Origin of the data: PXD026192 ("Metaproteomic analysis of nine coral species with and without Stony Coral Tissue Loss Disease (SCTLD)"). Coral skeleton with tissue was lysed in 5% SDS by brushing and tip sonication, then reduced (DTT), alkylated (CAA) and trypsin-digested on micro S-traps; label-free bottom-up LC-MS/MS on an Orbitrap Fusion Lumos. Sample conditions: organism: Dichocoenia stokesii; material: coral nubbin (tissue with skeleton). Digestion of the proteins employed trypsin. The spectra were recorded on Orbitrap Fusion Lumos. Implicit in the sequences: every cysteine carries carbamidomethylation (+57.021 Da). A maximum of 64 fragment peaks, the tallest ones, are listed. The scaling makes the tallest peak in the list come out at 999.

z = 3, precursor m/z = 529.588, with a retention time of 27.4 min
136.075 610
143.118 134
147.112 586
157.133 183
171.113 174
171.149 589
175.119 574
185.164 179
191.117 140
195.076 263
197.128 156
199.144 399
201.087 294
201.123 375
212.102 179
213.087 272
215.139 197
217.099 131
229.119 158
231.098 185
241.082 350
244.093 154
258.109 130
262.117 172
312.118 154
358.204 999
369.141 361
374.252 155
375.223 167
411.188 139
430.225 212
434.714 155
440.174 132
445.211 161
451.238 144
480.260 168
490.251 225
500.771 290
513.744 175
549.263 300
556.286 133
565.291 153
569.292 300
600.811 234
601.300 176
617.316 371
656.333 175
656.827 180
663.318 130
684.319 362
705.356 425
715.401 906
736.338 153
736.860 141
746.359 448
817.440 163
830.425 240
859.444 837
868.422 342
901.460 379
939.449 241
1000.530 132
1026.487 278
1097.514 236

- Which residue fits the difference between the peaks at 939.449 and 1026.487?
  Gap: 87.038 | Match: serine (S) | Residue mass: 87.032

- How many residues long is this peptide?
  The peptide has 14 residues.

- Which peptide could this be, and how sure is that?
  #1 FNEVASAYSEDKAR 0.99

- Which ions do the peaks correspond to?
  136.08 = imm Y | 175.12 = y1+ | 262.12 = b2+ | 374.25 = y3+ | 434.71 = y7++ | 513.74 = y9++ | 549.26 = y10++ | 601.30 = y5-NH3+ | 663.32 = y12++ | 705.36 = y6+ | 868.42 = y7+ | 939.45 = y8+ | 1026.49 = y9+ | 1097.51 = y10+

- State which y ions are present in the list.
  y1, y3, y6, y7, y8, y9, y10 and y12.

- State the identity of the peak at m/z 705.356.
  The identity of the m/z 705.356 peak is y6+: the last 6 residues (SEDKAR), charge 1+.

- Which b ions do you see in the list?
  b2.